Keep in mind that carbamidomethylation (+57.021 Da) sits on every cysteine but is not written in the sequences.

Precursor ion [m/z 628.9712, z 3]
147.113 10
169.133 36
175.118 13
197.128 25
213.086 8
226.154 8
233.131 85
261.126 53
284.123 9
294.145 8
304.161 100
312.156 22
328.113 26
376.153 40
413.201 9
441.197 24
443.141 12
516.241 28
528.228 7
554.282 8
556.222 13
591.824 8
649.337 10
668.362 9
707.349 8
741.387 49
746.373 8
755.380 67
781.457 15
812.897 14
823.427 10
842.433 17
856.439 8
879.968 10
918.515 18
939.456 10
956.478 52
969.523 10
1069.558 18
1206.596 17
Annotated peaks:
175.118 → y(1)+
197.128 → b(2)-CH4SO+
213.086 → internal DP
226.154 → internal PK
233.131 → a(2)+
261.126 → b(2)+
304.161 → y(2)+
312.156 → b(3)-CH4SO+
328.113 → internal DPD
376.153 → b(3)+
441.197 → internal LDPD
443.141 → internal DPDD
516.241 → y(4)+
554.282 → internal PDDLI
591.824 → y(10)++
649.337 → y(11)++
741.387 → y(6)+
746.373 → y(13)-H2O++
755.380 → y(13)++
812.897 → y(14)++
842.433 → y(7)+
939.456 → y(8)-NH3+
956.478 → y(8)+
1069.558 → y(9)+
Proposed sequence: M[Oxidation]LDPDDLINTPKPDER
Confidence: very high
Modifications: oxidation on M1 | Chemical formula: C79H129N21O30S | Matched intensity: 78% | Cleavages seen: 11 of 15 | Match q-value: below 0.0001
Looks chimeric with: KLDEEVAALHLDHLGVK [z=3] - y(1)+ 147.113, y(7)+ 781.457, b(8)+ 856.439, y(8)+ 918.515, b(9)+ 969.523

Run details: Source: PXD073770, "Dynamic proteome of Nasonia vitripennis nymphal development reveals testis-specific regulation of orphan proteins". Source species: Nasonia vitripennis. Protease: trypsin. The peptides were measured on Q Exactive HF.